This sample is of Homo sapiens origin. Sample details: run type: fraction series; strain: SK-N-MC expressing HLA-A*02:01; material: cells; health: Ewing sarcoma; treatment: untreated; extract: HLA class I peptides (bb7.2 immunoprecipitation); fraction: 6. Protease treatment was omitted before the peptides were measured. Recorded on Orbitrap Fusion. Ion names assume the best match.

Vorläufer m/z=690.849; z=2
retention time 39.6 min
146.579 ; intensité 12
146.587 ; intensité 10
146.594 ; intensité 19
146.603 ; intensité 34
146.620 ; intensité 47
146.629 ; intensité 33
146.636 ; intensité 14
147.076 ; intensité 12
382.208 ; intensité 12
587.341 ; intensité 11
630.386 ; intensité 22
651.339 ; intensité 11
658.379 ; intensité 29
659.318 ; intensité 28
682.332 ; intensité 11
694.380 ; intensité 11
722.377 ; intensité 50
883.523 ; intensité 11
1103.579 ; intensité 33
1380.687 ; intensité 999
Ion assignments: 147.076 (y(1)), 587.341 (b(5)-CH4SO), 651.339 (b(5)), 658.379 (b(6)-CH4SO), 659.318 (y(6)), 682.332 (prec-NH3++), 694.380 (a(6)), 722.377 (b(6)), 1103.579 (b(10)), 1380.687 (prec)
Peptide matches:
#1 RM[+15.9949]LPHAPGVQMQ: 0.90
Formula: C58H97N19O16S2 | Share of listed intensity explained: 85% | Backbone bonds with an ion: 4 of 11 | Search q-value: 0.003 | Neutral mass: 1379.683 Da | Order not shown by the fragments: R1-H5, P7-Q10